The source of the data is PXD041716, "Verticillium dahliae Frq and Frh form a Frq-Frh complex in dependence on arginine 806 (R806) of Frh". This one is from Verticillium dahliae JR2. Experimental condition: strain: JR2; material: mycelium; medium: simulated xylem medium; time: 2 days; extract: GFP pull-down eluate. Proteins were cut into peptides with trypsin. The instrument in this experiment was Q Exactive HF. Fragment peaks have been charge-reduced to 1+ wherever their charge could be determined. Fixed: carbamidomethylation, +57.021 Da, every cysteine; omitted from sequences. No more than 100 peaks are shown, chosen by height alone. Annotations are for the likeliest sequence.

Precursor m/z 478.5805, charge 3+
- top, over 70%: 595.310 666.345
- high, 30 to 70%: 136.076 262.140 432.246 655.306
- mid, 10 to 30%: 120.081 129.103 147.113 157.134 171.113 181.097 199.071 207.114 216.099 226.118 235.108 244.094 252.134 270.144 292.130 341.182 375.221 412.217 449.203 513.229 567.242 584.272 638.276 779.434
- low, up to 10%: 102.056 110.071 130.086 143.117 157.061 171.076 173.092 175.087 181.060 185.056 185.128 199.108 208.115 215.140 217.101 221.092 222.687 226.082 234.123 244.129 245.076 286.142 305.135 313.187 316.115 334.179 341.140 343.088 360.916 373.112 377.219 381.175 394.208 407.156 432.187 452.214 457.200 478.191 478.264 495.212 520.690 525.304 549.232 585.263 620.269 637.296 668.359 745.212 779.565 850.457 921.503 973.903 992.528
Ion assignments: 147.113 y1, 262.140 y2, 375.221 y3, 432.246 y4, 595.310 y5, 666.345 y6, 779.434 y7, 850.457 y8, 921.503 y9, 992.528 y10, 244.094 b2, 341.140 b3, 513.229 b5, 584.272 b6, 655.306 b7, 129.103 y1-18, 130.086 y1-17, 244.129 y2-18, 226.082 b2-18, 567.242 b6-17, 637.296 b7-18, 638.276 b7-17, 216.099 a2, 143.117 int GL-28, 157.134 int AI-28, 171.113 int GL, 173.092 int TA, 181.097 int PT-18, 185.128 int AI, 199.108 int PT, 207.114 int AY-28, 221.092 int YG, 235.108 int AY, 252.134 int PTA-18, 270.144 int PTA, 286.142 int GLD, 292.130 int AYG, 334.179 int YGL, 341.182 int PTAA, 412.217 int PTAAA, 449.203 int YGLD, 525.304 int PTAAAI, 102.056 immonium E, 136.076 immonium Y, 208.115 int AY-28 13C, 217.101 a2 13C
Assignment: NEPTAAAIAYGLDK
Match confidence: 99%
Modified residues: none; Theoretical neutral mass: 1432.7198 Da; Precursor error: -0.1 ppm; Explained intensity: 82%; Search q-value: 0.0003; Peptide ends: one end was not made by the enzyme; Order not fixed by the main ion series: N1-E2